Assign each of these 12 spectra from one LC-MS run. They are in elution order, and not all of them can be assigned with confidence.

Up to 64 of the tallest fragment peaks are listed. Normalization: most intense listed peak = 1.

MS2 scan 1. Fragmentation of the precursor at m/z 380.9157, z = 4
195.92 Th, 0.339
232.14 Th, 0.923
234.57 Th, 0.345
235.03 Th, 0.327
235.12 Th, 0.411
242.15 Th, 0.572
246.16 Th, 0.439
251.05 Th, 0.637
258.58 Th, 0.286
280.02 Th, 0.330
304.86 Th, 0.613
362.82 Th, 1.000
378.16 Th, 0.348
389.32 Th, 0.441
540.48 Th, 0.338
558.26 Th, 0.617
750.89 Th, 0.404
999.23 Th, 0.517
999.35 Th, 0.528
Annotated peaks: no assignments
Interpretation: no peptide assigned

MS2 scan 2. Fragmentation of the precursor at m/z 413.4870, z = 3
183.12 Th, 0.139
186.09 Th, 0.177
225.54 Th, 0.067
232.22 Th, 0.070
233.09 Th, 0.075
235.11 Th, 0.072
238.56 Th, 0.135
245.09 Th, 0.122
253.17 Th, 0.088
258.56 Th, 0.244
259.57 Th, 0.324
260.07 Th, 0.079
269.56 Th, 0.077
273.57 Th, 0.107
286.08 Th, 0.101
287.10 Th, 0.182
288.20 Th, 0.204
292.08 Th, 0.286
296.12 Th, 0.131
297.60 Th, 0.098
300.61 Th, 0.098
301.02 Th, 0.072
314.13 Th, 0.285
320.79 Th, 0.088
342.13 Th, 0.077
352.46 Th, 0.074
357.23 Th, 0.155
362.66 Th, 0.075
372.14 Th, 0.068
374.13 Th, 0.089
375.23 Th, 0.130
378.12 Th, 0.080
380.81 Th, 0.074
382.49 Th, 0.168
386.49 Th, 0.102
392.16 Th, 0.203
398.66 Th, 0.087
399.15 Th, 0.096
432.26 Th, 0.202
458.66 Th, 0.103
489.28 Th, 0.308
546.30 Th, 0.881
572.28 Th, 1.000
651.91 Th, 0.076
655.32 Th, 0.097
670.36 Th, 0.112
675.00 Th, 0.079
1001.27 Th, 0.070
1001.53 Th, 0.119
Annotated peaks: no assignments
Interpretation: unknown

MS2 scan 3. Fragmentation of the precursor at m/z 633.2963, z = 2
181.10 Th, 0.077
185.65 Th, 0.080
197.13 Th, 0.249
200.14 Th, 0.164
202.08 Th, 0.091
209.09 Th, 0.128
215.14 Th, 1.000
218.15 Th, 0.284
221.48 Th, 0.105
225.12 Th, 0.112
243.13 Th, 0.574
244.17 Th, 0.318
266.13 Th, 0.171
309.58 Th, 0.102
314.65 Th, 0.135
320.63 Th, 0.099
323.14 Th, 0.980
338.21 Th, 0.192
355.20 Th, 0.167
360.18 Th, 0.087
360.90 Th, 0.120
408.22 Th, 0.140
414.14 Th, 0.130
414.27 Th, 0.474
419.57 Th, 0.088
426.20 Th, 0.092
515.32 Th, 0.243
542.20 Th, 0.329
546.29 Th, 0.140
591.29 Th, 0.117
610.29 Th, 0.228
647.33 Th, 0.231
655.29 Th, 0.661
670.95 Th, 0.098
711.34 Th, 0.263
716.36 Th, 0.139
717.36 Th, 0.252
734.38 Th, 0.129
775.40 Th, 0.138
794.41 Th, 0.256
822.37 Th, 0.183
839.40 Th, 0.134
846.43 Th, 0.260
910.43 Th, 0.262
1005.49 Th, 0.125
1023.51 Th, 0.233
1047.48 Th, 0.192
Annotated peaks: no assignments
Interpretation: not identified
Some peaks fit a peptide that may have been co-isolated: EIIAQTGATSM[+15.9949]K/2 at m/z 633.32, with b2 243.13, y6 610.29, y7 711.34, y8 839.40, y9 910.43, y10 1023.51

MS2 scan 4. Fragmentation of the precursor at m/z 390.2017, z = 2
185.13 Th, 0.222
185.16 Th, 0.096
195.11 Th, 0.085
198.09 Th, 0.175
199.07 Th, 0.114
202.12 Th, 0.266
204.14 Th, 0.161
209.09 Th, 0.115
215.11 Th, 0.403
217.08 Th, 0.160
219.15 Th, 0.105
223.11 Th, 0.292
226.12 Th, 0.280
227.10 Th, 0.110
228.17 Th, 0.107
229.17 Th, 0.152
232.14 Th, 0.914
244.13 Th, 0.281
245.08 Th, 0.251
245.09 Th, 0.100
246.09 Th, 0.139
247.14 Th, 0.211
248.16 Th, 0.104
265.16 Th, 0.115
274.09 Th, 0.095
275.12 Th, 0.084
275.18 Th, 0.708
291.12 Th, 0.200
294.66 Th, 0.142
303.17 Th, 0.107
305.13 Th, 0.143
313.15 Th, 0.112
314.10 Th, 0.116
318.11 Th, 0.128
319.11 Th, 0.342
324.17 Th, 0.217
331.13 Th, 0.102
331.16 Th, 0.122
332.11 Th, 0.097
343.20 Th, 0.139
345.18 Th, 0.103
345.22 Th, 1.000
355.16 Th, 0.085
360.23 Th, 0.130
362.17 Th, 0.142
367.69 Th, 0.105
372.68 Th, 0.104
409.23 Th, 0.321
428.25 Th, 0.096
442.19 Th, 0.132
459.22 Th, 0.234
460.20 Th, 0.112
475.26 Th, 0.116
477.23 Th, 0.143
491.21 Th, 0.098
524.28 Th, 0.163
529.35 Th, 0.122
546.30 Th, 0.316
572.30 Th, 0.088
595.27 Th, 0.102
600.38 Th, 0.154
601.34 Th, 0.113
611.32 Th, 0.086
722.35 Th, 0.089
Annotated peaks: no assignments
Interpretation: no peptide assigned

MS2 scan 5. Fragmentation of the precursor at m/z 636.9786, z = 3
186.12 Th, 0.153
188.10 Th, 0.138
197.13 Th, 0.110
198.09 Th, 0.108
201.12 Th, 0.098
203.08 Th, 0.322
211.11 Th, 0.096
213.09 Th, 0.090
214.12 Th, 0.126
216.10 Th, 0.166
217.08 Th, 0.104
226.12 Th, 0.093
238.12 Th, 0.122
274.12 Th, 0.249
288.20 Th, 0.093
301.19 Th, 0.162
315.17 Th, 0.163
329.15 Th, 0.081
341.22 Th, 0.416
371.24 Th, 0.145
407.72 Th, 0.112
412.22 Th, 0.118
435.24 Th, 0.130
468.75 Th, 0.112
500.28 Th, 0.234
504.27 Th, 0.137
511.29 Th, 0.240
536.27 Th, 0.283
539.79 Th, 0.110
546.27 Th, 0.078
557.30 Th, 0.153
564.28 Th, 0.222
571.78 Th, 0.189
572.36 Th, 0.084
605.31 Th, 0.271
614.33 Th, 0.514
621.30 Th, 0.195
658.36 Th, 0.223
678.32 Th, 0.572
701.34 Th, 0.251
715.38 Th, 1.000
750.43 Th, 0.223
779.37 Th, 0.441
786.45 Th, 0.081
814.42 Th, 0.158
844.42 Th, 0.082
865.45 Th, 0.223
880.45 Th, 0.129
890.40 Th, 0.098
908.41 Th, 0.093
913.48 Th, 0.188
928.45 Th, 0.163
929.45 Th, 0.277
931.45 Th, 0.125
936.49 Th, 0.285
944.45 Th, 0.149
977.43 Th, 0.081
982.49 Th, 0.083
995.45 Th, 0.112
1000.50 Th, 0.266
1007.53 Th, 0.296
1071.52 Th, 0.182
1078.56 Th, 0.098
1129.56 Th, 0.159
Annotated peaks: no assignments
Interpretation: no peptide assigned
Some peaks fit a peptide that may have been co-isolated: KGEPVFGPTSETGGEM[+15.9949]IR/3 at m/z 636.64, with b2 186.12, y2 288.20, b3 315.17, b4 412.22, y3 435.24, b5 511.29, y4 564.28, y5 621.30, b6 658.36, y6 678.32, b7 715.38, y7 779.37, y8 908.41, b9 913.48, y9 995.45, b11 1129.56

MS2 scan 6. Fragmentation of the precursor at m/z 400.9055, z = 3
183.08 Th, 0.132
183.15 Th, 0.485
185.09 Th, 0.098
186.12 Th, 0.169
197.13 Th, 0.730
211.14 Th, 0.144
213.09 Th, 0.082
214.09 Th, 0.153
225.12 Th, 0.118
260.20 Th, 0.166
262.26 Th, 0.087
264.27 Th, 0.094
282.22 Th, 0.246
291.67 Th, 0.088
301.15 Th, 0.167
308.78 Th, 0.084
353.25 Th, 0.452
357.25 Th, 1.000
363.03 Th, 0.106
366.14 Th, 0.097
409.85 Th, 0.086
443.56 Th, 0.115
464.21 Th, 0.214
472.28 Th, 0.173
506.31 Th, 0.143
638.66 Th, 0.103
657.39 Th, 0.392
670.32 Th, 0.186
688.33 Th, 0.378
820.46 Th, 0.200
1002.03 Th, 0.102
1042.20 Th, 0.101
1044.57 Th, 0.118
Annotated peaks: no assignments
Interpretation: unassigned

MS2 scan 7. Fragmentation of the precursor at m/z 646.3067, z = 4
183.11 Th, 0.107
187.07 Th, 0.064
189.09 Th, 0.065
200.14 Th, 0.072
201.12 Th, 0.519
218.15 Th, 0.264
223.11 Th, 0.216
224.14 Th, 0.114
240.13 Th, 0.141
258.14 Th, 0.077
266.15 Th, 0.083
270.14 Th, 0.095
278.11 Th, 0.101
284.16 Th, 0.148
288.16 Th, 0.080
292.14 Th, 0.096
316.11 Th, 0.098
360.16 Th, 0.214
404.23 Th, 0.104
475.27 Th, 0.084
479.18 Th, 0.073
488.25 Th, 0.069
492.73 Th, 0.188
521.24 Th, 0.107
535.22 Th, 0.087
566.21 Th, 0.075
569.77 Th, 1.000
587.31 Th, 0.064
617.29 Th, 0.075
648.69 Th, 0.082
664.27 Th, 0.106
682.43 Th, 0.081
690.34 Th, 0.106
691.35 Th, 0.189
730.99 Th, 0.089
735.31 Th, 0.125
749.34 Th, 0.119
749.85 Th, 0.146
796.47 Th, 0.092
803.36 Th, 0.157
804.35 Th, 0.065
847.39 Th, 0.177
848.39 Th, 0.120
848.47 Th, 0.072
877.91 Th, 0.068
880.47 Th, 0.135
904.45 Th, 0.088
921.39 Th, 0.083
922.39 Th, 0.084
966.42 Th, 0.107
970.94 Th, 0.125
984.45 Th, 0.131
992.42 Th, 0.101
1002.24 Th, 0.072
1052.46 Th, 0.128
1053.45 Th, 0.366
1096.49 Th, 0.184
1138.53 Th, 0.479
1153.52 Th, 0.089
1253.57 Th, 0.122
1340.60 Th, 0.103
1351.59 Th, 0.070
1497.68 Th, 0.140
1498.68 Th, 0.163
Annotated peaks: no assignments
Interpretation: none found

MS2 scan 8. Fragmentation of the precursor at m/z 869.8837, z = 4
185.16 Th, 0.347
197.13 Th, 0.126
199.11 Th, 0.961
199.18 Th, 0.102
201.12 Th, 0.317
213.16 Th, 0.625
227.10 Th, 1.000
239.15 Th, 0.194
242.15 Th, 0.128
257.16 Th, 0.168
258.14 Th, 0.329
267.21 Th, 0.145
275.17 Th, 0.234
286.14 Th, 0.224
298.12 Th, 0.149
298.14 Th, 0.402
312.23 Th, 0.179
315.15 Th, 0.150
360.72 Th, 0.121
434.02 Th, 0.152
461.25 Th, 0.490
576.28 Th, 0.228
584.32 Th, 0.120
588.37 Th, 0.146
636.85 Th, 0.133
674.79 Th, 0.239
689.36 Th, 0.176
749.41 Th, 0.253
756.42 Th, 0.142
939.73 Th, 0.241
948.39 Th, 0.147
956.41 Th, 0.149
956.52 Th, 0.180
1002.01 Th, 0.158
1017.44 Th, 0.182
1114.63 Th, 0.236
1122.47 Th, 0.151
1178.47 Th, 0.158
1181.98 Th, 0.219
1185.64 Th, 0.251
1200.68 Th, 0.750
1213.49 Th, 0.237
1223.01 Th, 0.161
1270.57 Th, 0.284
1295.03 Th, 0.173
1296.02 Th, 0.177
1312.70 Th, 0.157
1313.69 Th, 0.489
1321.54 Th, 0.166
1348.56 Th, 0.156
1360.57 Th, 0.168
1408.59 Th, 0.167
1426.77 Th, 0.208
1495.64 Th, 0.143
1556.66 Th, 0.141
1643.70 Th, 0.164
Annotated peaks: {"y2": 275.17, "y3": 461.25, "y4": 576.28, "y5": 689.36, "y10": 1270.57, "y24 3+": 1017.44, "b2": 201.12, "y2-H2O": 257.16, "y2-NH3": 258.14, "y15-NH3 2+": 956.41}
Interpretation: TVPEFSSEQEEREFWTSHDSSEYIDWQK
Confidence in the match: 90%

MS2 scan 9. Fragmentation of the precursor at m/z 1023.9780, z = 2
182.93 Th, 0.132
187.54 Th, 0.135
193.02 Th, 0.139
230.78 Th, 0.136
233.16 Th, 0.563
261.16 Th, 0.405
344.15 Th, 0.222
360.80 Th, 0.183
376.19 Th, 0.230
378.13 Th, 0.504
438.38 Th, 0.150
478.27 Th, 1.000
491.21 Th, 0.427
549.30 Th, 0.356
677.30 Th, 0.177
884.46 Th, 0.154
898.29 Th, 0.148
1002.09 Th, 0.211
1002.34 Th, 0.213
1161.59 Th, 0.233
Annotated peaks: no assignments
Interpretation: no peptide assigned

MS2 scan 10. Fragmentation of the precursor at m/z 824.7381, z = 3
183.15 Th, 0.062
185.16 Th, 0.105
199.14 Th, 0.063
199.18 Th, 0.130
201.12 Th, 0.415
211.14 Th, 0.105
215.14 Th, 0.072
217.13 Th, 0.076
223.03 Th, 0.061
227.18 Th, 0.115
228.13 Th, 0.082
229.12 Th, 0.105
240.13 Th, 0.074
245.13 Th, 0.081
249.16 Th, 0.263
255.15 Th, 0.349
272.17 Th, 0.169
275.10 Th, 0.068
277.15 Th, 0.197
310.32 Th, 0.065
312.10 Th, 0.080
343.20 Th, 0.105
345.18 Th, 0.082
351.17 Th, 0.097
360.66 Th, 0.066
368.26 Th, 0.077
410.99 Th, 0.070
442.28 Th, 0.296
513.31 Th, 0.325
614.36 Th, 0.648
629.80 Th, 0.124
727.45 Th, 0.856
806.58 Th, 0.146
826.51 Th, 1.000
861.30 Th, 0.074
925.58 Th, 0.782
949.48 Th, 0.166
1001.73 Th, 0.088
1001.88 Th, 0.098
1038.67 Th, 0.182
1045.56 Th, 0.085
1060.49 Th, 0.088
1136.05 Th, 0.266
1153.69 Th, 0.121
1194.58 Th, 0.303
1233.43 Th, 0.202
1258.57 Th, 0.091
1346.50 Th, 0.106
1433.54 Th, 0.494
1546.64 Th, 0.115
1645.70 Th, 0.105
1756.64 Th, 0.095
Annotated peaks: no assignments
Interpretation: none found

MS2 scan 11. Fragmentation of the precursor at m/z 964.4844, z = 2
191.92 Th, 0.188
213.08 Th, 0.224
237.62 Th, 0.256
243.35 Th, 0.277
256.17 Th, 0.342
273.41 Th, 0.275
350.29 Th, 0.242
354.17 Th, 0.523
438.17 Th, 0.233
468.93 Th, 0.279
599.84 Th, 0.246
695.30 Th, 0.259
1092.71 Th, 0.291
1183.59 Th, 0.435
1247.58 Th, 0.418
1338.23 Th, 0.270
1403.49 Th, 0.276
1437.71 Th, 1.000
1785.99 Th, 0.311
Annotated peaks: no assignments
Interpretation: none found

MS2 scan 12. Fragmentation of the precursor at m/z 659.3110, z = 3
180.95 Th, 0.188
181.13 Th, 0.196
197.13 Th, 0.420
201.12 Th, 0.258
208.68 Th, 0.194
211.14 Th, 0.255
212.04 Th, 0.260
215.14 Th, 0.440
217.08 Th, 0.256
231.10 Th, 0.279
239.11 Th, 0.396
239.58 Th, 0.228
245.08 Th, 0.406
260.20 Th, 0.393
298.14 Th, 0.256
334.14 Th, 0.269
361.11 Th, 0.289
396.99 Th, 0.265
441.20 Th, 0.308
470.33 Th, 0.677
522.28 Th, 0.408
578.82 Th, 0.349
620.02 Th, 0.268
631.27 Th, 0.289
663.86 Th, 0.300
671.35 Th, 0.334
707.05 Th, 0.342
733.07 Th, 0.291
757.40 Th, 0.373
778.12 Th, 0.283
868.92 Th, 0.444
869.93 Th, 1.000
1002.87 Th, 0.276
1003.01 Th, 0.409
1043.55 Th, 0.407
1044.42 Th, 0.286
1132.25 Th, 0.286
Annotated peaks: no assignments
Interpretation: unassigned

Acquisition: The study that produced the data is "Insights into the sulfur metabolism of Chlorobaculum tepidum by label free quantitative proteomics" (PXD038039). The origin of the sample is Chlorobaculum tepidum TLS. Conditions of this sample: material: whole cell lysate; time: 40 hours post incubation. For digestion, trypsin was used. Peptides were fragmented with HCD.